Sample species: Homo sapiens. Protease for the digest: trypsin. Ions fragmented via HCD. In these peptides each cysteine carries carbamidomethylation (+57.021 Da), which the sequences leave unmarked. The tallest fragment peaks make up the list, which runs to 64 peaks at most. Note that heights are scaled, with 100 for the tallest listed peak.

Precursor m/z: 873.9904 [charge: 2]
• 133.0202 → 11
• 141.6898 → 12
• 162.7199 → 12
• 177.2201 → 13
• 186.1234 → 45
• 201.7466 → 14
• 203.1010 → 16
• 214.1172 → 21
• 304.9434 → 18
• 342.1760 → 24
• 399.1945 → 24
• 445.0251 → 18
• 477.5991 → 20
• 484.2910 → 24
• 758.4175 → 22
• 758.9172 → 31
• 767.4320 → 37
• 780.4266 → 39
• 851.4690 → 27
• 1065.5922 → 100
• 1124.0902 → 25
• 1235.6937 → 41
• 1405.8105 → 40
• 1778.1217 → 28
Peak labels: a2 at 186.12 | b2 at 214.12 | b3 at 342.18 | b4 at 399.19 | y15-H2O++ at 758.42 | y15-NH3++ at 758.92 | y15++ at 767.43 | y7 at 780.43 | y8 at 851.47 | y10 at 1065.59 | y12 at 1235.69 | y14 at 1405.81
Match: NVQGLGITIAGYIGDKK
Est. probability: 0.90
Mods: none
Monoisotopic mass: 1745.9676 Da
Precursor error: -0.8 ppm
Share of listed intensity explained: 68%
Protein match: Multiple PDZ domain protein (MPDZ, O75970)
Location: 383-399
Observed mass: 1745.966 Da